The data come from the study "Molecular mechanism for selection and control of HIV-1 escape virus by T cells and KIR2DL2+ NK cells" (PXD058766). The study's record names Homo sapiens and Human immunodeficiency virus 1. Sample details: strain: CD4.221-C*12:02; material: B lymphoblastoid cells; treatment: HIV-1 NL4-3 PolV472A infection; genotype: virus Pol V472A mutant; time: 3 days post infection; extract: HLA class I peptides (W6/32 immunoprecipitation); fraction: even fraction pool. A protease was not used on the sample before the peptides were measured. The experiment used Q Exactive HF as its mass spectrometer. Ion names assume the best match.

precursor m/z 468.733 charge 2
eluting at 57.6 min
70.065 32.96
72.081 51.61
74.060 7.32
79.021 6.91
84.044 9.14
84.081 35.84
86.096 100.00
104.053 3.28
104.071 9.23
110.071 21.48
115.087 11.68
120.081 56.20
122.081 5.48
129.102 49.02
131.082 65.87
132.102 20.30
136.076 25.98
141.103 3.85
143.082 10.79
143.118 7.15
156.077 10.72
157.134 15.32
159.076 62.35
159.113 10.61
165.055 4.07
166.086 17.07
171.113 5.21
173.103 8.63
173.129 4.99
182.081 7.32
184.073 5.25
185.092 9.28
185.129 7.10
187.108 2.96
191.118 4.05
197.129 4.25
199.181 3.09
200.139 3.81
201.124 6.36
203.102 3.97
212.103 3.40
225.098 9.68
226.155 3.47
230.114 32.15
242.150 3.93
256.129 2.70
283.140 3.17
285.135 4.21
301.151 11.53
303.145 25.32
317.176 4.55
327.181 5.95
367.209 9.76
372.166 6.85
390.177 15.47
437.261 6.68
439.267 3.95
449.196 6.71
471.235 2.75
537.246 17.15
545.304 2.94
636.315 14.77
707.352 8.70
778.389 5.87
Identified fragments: y1 (166.086); y2 (303.145); y3 (390.177); y4 (537.246); y5 (636.315); y6 (707.352); y7 (778.389); b2 (159.076); b3 (230.114); b4 (301.151); y2-H2O (285.135); y3-H2O (372.166); b3-H2O (212.103); b4-H2O (283.140); a2 (131.082); internal AA-CO (115.087); internal AA (143.082); internal AV-CO (143.118); internal AV (171.113); internal SH (225.098); internal AAV (242.150); internal VFSH (471.235); imm V (72.081); imm H (110.071); imm F (120.081)
Best hit: SAAAVFSHF
Assignment confidence: near certain
Formula: C44H61N11O12
Matched intensity: 50%
Cleavages seen: 7 of 8
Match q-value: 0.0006
Protein: Sodium/hydrogen exchanger 9B1 (SLC9B1, Q4ZJI4)
Species: Homo sapiens
Neutral mass: 935.451 Da
Residues whose order the peaks leave open: S1-A2